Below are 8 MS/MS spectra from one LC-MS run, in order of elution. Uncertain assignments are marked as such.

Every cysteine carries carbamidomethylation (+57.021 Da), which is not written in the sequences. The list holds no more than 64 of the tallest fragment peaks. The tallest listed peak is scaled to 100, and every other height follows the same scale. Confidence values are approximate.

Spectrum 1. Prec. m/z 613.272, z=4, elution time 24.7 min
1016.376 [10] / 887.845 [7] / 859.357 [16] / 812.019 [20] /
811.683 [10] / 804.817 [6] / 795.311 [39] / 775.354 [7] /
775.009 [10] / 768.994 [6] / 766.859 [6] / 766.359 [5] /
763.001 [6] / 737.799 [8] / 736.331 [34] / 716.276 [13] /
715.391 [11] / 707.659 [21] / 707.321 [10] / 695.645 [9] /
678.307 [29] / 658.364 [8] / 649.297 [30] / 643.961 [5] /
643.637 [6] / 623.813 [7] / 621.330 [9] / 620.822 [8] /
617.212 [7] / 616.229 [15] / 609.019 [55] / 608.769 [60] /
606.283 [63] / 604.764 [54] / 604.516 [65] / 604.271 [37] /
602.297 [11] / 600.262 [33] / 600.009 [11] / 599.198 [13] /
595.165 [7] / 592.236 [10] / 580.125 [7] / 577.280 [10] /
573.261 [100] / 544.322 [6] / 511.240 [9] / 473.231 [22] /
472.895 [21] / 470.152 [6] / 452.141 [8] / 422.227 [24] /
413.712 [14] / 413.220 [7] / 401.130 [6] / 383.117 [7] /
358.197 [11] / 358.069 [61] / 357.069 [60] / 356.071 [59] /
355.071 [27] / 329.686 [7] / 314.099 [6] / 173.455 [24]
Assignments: 544.322 (y5) | 658.364 (y7 +GG) | 329.686 (y7(2+)) | 715.391 (y8 +G) | 358.197 (y8(2+)) | 422.227 (y9(2+) +Q) | 472.895 (y14(3+)) | 766.359 (y15(2+) +N[Deamidated]) | 511.240 (y15(3+)) | 573.261 (y17(3+) +GE) | 606.283 (y18(3+) +V) | 649.297 (y19(3+) +E) | 678.307 (y20(3+) +S) | 707.321 (y21(3+) +S) | 736.331 (y22(3+) +S) | 413.220 (y9-H2O(2+)) | 413.712 (y9-NH3(2+)) | 314.099 (b3-NH3) | 401.130 (b4-NH3) | 617.212 (b6-NH3) | 716.276 (b7-NH3) | 1016.376 (b10-H2O) | 737.799 (b14-H2O(2+)) | 795.311 (b15-H2O(2+)) | 887.845 (b17-H2O(2+)) | 608.769 (precursor-H2O(4+)) | 609.019 (precursor-NH3(4+)) | 473.231 (y14(3+) iso1) | 707.659 (y21(3+) iso1) | 766.859 (y15(2+) iso1)
Interpretation: QDSSSEVGEN[Deamidated]GRNMDQGGGGSPRK, 70%; QDSSSEVGENGRN[Deamidated]MDQGGGGSPRK, 20%

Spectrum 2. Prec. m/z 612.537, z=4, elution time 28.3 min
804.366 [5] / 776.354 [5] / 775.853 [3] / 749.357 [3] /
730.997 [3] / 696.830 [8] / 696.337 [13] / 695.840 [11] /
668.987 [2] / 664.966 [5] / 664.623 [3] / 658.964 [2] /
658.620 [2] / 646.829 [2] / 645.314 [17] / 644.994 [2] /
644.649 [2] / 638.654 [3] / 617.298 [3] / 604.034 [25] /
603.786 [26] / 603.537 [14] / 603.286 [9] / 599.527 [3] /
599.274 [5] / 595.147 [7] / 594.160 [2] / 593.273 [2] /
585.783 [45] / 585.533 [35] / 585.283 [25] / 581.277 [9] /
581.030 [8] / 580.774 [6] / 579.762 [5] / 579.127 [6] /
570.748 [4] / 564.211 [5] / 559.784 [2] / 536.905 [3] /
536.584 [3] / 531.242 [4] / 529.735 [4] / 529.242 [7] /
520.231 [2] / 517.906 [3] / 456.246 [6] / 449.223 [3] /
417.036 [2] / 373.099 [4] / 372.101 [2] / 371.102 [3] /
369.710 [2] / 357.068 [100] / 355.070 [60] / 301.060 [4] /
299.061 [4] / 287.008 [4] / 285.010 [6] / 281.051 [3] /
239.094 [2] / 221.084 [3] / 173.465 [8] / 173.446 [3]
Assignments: none made
Interpretation: unknown

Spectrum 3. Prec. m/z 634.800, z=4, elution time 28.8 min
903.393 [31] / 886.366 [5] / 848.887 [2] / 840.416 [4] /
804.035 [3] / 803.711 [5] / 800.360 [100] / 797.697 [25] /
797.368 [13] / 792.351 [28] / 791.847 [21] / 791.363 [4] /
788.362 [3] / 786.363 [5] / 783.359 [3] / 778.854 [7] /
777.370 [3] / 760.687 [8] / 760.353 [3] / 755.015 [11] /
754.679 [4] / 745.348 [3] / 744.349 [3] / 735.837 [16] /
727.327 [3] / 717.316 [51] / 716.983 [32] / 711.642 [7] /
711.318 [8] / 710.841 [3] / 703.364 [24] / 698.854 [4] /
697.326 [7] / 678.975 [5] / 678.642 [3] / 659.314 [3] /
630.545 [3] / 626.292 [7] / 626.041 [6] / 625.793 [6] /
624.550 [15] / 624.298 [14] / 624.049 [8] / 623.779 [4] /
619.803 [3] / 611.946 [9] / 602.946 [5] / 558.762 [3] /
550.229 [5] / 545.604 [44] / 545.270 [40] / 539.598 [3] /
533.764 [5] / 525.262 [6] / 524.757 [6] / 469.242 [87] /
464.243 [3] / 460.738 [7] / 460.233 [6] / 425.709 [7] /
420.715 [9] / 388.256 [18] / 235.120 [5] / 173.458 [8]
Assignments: 388.256 (y3 +LQK) | 703.364 (y6 +AED) | 840.416 (y7 +H) | 420.715 (y7(2+)) | 469.242 (y8(2+) +P) | 533.764 (y9(2+) +E) | 710.841 (y12(2+) +PQE) | 545.270 (y14(3+) +GR) | 788.362 (b7) | 903.393 (b8 +D) | 558.762 (b10(2+) +GR) | 735.837 (b13(2+) +PQE) | 800.360 (b14(2+) +E) | 848.887 (b15(2+) +P) | 611.946 (b16(3+) +H) | 678.642 (b18(3+) +AE) | 716.983 (b19(3+) +D) | 754.679 (b20(3+) +L) | 797.368 (b21(3+) +Q) | 460.233 (y8-H2O(2+)) | 524.757 (y9-H2O(2+)) | 886.366 (b8-NH3) | 727.327 (b13-NH3(2+)) | 791.363 (b14-H2O(2+)) | 791.847 (b14-NH3(2+)) | 630.545 (precursor-NH3(4+)) | 235.120 (PH internal) | 550.229 (PHAED internal) | 460.738 (y8-H2O(2+) iso1) | 525.262 (y9-H2O(2+) iso1) | 545.604 (y14(3+) iso1) | 678.975 (b18(3+) iso1) | 717.316 (b19(3+) iso1) | 755.015 (b20(3+) iso1) | 792.351 (b14-NH3(2+) iso1) | 797.697 (b21(3+) iso1)
Interpretation: [Carbamyl]-RTQSSGQDGRPQEEPHAEDLQK, 40%

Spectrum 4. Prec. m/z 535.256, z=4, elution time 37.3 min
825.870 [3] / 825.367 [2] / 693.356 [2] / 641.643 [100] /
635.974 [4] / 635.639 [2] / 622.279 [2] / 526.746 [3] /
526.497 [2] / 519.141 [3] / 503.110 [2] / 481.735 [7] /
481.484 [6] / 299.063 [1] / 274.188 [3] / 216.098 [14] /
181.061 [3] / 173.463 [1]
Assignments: none made
Interpretation: no confident match

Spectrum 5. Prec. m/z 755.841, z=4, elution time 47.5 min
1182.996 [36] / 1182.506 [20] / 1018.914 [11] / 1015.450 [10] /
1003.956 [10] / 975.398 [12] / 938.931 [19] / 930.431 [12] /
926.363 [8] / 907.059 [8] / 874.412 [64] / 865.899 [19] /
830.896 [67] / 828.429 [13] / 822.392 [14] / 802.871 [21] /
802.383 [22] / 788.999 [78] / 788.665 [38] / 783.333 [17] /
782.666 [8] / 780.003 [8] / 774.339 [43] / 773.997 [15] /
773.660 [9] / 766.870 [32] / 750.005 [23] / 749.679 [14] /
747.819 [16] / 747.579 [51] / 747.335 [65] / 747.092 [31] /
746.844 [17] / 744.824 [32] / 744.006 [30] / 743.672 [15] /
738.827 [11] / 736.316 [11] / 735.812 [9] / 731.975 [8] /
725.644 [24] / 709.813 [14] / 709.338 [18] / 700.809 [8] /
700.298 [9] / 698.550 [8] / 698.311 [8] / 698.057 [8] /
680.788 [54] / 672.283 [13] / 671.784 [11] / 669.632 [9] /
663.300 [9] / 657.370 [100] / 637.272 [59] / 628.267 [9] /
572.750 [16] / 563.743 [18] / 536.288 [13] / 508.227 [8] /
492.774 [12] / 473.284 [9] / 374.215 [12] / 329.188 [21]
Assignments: 374.215 (y4) | 473.284 (y5 +V) | 657.370 (y7 +PS) | 329.188 (y7(2+)) | 828.429 (y9 +GN) | 492.774 (y10(2+) +R) | 536.288 (y11(2+) +S) | 766.870 (y15(2+)) | 802.383 (y16(2+) +A) | 830.896 (y17(2+) +G) | 874.412 (y18(2+) +S) | 938.931 (y19(2+) +E) | 698.311 (y21(3+) +SE) | 749.679 (y23(3+) +PG) | 774.339 (b7) | 1015.450 (b10 +PGS) | 508.227 (b10(2+)) | 572.750 (b11(2+) +E) | 637.272 (b12(2+) +E) | 680.788 (b13(2+) +S) | 744.824 (b15(2+) +GA) | 975.398 (b19(2+)) | 1018.914 (b20(2+) +S) | 1182.506 (b23(2+) +RGN) | 788.665 (b23(3+)) | 865.899 (y18-NH3(2+)) | 563.743 (b11-H2O(2+)) | 628.267 (b12-H2O(2+)) | 671.784 (b13-H2O(2+)) | 700.298 (b14-H2O(2+)) | 735.812 (b15-H2O(2+)) | 672.283 (b13-H2O(2+) iso1) | 736.316 (b15-H2O(2+) iso1) | 788.999 (b23(3+) iso1)
Interpretation: TLHGYSDPGSEESGADCSVSRGNPSVAGAR, 99%
Calculated mass: 3019.3326 Da
Share of listed intensity explained: 63%
Bond coverage: 14 of 29

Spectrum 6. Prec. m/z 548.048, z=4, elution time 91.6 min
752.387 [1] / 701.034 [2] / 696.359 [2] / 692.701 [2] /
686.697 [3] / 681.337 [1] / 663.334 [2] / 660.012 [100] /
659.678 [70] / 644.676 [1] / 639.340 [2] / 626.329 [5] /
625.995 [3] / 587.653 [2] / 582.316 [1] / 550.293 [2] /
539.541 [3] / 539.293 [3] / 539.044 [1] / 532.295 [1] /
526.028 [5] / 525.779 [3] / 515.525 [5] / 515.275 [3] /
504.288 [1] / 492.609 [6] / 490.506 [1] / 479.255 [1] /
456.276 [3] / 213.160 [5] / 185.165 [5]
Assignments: 456.276 (y8(2+)) | 639.340 (y11(2+) +NHD) | 492.609 (y13(3+) +VV) | 587.653 (y16(3+) +IGD) | 625.995 (y17(3+) +S[Formyl]) | 659.678 (y18(3+) +T) | 692.701 (y19(3+) +V) | 213.160 (b2 +LV) | 696.359 (b7-H2O) | 185.165 (a2) | 626.329 (y17(3+) iso1) | 660.012 (y18(3+) iso1)
Interpretation: LVTS[Formyl]IGDVVNHDPVVGDRLR, 20%; LVT[Formyl]SIGDVVNHDPVVGDRLR, 15%

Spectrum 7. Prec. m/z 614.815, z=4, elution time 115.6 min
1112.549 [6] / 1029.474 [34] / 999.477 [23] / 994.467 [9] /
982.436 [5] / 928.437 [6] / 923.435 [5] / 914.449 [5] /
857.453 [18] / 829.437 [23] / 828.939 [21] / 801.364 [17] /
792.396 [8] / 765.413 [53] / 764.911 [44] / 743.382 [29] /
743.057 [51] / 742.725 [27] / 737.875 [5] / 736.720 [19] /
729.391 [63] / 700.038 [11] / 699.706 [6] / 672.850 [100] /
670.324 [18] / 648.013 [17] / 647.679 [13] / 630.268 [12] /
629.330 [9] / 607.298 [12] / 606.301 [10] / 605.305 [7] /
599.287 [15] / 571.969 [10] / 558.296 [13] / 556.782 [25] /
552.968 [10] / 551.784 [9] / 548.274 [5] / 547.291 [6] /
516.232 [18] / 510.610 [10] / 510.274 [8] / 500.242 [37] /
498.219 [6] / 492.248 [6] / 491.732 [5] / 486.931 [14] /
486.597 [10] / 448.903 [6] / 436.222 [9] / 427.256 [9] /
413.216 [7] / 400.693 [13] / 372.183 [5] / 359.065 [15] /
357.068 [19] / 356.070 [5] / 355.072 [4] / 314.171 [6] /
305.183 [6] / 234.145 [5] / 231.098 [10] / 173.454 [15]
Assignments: 551.784 (y10(2+)) | 672.850 (y12(2+) +LE) | 448.903 (y12(3+)) | 729.391 (y13(2+) +L) | 486.597 (y13(3+)) | 764.911 (y14(2+) +A) | 510.274 (y14(3+)) | 828.939 (y15(2+) +Q) | 552.968 (y15(3+)) | 857.453 (y16(2+) +G) | 571.969 (y16(3+)) | 647.679 (y18(3+) +NL) | 699.706 (y20(3+) +GV) | 742.725 (y21(3+) +E) | 231.098 (b2 +TE) | 516.232 (b5 +EGV) | 630.268 (b6 +N) | 928.437 (b9 +LGQ) | 999.477 (b10 +A) | 1112.549 (b11 +L) | 607.298 (y11-H2O(2+)) | 498.219 (b5-H2O) | 413.216 (NLGQ internal) | 427.256 (ALLE internal) | 486.931 (y13(3+) iso1) | 510.610 (y14(3+) iso1) | 648.013 (y18(3+) iso1) | 700.038 (y20(3+) iso1) | 743.057 (y21(3+) iso1) | 765.413 (y14(2+) iso1) | 829.437 (y15(2+) iso1)
Interpretation: TEEGVNLGQALLEN[Ammonia-loss]GIIHHVSDK, 25%

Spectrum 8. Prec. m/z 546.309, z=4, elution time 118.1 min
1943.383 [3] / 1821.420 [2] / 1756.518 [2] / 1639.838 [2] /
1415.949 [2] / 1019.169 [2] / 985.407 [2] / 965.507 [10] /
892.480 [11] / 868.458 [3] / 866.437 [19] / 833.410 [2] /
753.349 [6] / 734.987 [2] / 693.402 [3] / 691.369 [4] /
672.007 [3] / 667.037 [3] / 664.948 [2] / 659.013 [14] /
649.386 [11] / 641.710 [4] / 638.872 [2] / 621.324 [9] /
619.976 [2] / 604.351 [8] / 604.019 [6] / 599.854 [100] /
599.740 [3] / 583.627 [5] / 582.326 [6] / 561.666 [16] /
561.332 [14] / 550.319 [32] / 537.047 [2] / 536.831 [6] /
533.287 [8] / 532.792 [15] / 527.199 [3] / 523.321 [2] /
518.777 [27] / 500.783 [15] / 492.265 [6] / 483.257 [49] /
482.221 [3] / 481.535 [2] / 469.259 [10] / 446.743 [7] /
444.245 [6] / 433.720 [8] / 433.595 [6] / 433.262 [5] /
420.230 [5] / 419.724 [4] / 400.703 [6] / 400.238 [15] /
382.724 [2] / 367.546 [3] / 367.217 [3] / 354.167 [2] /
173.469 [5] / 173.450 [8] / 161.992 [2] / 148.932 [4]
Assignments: 444.245 (y7(2+)) | 500.783 (y8(2+) +L) | 550.319 (y9(2+) +V) | 367.217 (y9(3+)) | 599.854 (y10(2+) +V) | 400.238 (y10(3+)) | 649.386 (y11(2+) +V) | 433.262 (y11(3+)) | 561.332 (y14(3+) +DRL) | 604.019 (y15(3+) +Q) | 641.710 (y16(3+) +L) | 481.535 (y16(4+)) | 492.265 (b8(2+)) | 354.167 (b3-H2O) | 482.221 (b4-H2O) | 753.349 (b6-H2O) | 866.437 (b7-H2O) | 433.720 (b7-H2O(2+)) | 965.507 (b8-H2O) | 483.257 (b8-H2O(2+)) | 532.792 (b9-H2O(2+)) | 533.287 (b9-NH3(2+)) | 582.326 (b10-H2O(2+)) | 638.872 (b11-H2O(2+)) | 433.595 (y11(3+) iso1) | 561.666 (y14(3+) iso1) | 604.351 (y15(3+) iso1)
Interpretation: EELQDRLVVVLCNLKPQK with an M+1 precursor, 90%
Calculated mass: 2180.1987 Da
Share of listed intensity explained: 68%
Bond coverage: 8 of 17

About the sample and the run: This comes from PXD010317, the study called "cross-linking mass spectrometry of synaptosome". organism=Mus musculus. Sample conditions: run type: fraction series; strain: C57BL/6; material: cerebellum; extract: synaptosome fraction; treatment: DSSO cross-linking; fraction: SCX fraction 17. The proteins were cleaved with trypsin. The mass spectrometer used was LTQ Orbitrap Elite, with CID as the fragmentation method.